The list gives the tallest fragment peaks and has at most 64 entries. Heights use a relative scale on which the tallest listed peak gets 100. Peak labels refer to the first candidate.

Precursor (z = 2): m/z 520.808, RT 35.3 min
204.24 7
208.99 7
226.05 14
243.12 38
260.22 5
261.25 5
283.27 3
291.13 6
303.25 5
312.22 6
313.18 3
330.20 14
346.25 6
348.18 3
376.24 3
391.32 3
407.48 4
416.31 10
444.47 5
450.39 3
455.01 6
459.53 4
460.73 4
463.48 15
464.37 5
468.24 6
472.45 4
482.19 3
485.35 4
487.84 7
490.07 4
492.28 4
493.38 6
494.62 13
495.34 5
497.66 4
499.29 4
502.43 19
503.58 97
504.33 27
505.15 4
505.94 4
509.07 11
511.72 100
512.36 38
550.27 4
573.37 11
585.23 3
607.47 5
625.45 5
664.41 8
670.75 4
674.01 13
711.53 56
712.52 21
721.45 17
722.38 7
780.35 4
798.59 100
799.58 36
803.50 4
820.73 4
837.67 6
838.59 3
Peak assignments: precursor-H2O^2+ 511.72, y8 798.59, y7 711.53, b2 243.12, y8 isotope 799.58, y7 isotope 712.52, b7-NH3 721.45, b3 330.20, b2-NH3 226.05, y4 416.31, y2 204.24, b7-NH3 isotope 722.38, b8 837.67, b3-H2O 312.22, b6 625.45, y3 303.25, b8 isotope 838.59
Candidates, best first:
* NQSPVVLVGK	98%
Modifications: none; Cleavages seen: 5 of 9; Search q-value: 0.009

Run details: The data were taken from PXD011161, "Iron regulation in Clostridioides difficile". The origin of the sample is Clostridioides difficile 050-P50-2011. The sample: material: cells (cytoplasmic proteome); genotype: wild type; treatment: low iron; dose: 0.2 µM iron; time: exponential growth phase; medium: Clostridium difficile minimal medium (CDMM). Proteolysis was carried out with trypsin. These are CID spectra acquired on LTQ Orbitrap Elite. MS2 resolution: low (0.5 m/z tolerance).